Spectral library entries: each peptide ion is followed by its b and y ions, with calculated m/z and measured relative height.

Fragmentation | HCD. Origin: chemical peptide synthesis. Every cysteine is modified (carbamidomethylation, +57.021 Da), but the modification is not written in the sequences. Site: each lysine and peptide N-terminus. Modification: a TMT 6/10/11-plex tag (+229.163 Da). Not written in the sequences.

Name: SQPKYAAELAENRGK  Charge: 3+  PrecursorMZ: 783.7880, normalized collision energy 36
317.202|50% b1
352.224|100% y4^2+
376.276|67% y1
433.297|50% y2
445.261|100% b2
508.806|83% y7^2+
531.821|17% b5^2+
567.340|33% b6^2+
602.858|33% b7^2+
667.379|67% b8^2+
703.441|33% y4
723.922|50% b9^2+
759.440|33% b10^2+
823.961|17% b11^2+
953.052|83% y13^2+
1017.081|17% y14^2+
1145.648|33% y8

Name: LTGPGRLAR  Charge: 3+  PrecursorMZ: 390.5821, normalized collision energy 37
175.119|74% y1
246.156|20% y2
258.174|2% y4^2+
286.685|1% y5^2+
335.211|10% y6^2+
343.254|47% b1
359.240|35% y3
363.722|13% y7^2+
406.253|22% b6^2+
414.246|31% y8^2+
444.302|43% b2
462.795|2% b7^2+
498.314|18% b8^2+
501.323|100% b3
572.363|2% y5
598.376|2% b4
655.398|10% b5
669.415|4% y6
726.437|7% y7
827.485|8% y8

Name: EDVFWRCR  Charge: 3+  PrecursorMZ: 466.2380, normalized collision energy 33
175.119|7% y1
335.150|7% y2
339.169|3% y4^2+
359.213|6% b1
412.703|4% y5^2+
462.237|100% y6^2+
474.240|86% b2
491.251|1% y3
519.751|8% y7^2+
531.782|5% b6^2+
573.308|27% b3
611.797|3% b7^2+
677.330|1% y4
720.377|10% b4
906.456|1% b5

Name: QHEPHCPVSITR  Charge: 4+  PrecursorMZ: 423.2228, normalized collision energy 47
175.119|59% y1
248.147|25% b2^2+
276.167|31% y2
286.819|4% b5^3+
312.669|40% b3^2+
358.229|100% b1
361.195|56% b4^2+
389.251|15% y3
429.725|18% b5^2+
476.283|75% y4
495.288|78% b2
575.351|12% y5
624.330|88% b3
672.404|10% y6
721.383|9% b4
832.435|3% y7
858.442|3% b5

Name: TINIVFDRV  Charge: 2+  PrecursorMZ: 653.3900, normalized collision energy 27
274.187|100% y2
331.218|17% b1
594.851|50% b8^2+
671.429|17% b4
770.497|17% b5
1032.593|33% b7

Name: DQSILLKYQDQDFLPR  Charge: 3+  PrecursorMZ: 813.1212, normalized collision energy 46
175.119|45% y1
193.132|1% y3^2+
272.172|56% y2
345.197|71% b1
385.256|11% y3
473.256|42% b2
532.324|100% y4
560.288|89% b3
628.903|15% b7^2+
647.351|6% y5
673.372|60% b4
710.434|3% b8^2+
774.464|2% b9^2+
775.410|32% y6
786.456|44% b5
831.977|6% b10^2+
890.437|4% y7
896.006|1% b11^2+
899.540|18% b6
953.520|5% b12^2+
1018.495|3% y8
1181.559|5% y9

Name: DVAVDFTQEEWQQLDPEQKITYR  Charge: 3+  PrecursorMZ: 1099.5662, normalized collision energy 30
175.119|5% y1
338.182|1% y2
345.197|8% b1
439.230|3% y3
444.266|4% b2
455.290|2% y5^2+
515.303|6% b3
519.319|6% y6^2+
552.314|2% y4
614.371|7% b4
632.367|100% y8^2+
689.880|2% y9^2+
729.398|13% b5
746.422|2% y10^2+
810.451|2% y11^2+
874.481|2% y12^2+
876.466|6% b6
909.572|1% y5
967.520|6% y13^2+
977.514|4% b7
1032.042|2% y14^2+
1037.630|1% y6
1096.563|1% y15^2+
1105.573|3% b8
1234.615|4% b9
1263.726|14% y8
1284.650|4% y18^2+
1342.164|1% y19^2+
1363.658|7% b10
1378.753|4% y9
1427.216|1% y21^2+
1476.751|1% y22^2+
1491.837|2% y10
1549.737|1% b11
1619.895|1% y11
1677.796|1% b12

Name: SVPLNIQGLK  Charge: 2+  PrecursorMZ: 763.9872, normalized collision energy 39
317.202|87% b1
376.276|50% y1
416.271|100% b2
489.360|14% y2
546.381|41% y3
556.355|6% y8^2+
626.407|14% b4
674.440|36% y4
740.450|31% b5
787.524|13% y5
853.534|12% b6
901.567|16% y6
981.593|6% b7
1014.651|5% y7
1038.615|8% b8
1111.704|79% y8
1210.772|5% y9

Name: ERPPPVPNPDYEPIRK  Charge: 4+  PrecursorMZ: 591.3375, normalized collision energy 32
248.176|5% y4^3+
258.161|7% b2^2+
355.213|4% b4^2+
371.760|58% y4^2+
376.276|9% y1
403.740|7% b5^2+
416.238|4% y8^3+
453.274|26% b6^2+
486.603|9% y10^3+
501.800|4% b7^2+
515.314|9% b2
517.813|100% y6^2+
558.822|23% b8^2+
575.327|4% y7^2+
584.328|9% y13^3+
616.679|7% y14^3+
623.853|35% y8^2+
663.025|4% b15^3+
664.862|91% b10^2+
668.712|2% y15^3+
680.875|9% y9^2+
729.401|60% y10^2+
746.393|11% b11^2+
778.935|4% y11^2+
810.915|28% b12^2+
827.462|4% y12^2+
905.541|9% b6
924.514|5% y14^2+

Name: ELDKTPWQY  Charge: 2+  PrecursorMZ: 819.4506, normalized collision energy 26
310.140|7% y2
359.213|14% b1
472.297|8% b2
472.794|5% b4^2+
523.318|21% b5^2+
571.845|3% b6^2+
587.324|49% b3
593.272|19% y4
664.884|40% b7^2+
694.320|4% y5
728.914|100% b8^2+
944.582|8% b4
1045.629|28% b5
1051.577|39% y6
1166.604|6% y7
1279.688|9% y8

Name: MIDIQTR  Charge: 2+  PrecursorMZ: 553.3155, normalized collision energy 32
175.119|24% y1
276.167|4% y2
361.211|16% b1
404.225|2% y3
474.295|8% b2
517.309|88% y4
589.322|100% b3
632.336|8% y5
702.406|21% b4
745.420|13% y6
830.464|19% b5
931.512|8% b6

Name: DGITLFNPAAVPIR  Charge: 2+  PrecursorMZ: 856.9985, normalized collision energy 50
175.119|80% y1
288.203|5% y2
345.197|94% b1
385.256|44% y3
402.219|100% b2
484.324|7% y4
515.303|58% b3
555.361|5% y5
616.350|71% b4
626.398|1% y6
723.451|9% y7
729.434|43% b5
837.494|1% y8
876.503|16% b6
984.562|2% y9
990.546|15% b7
1097.647|1% y10

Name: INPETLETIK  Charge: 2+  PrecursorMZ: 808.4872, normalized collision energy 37
343.254|92% b1
376.276|82% y1
457.297|100% b2
489.360|29% y2
554.350|5% b3
580.342|2% y8^2+
590.407|55% y3
683.393|25% b4
719.450|31% y4
784.440|26% b5
832.534|20% y5
897.524|16% b6
933.582|26% y6
1026.567|27% b7
1062.624|6% y7
1127.615|16% b8
1159.677|51% y8
1240.699|6% b9
1273.720|24% y9

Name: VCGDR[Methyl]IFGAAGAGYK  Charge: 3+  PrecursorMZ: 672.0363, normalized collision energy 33
329.239|38% b1
376.276|48% y1
416.221|25% b5^2+
472.763|9% b6^2+
539.339|14% y2
546.291|10% b3
596.361|64% y3
610.326|11% b9^2+
645.845|22% b10^2+
661.318|61% b4
667.398|45% y4
674.356|19% b11^2+
677.396|100% y11^2+
709.874|24% b12^2+
724.419|57% y5
738.385|22% b13^2+
763.420|15% y13^2+
795.456|34% y6
819.917|12% b14^2+
843.435|50% y14^2+
866.493|12% y7
923.515|23% y8
1070.583|11% y9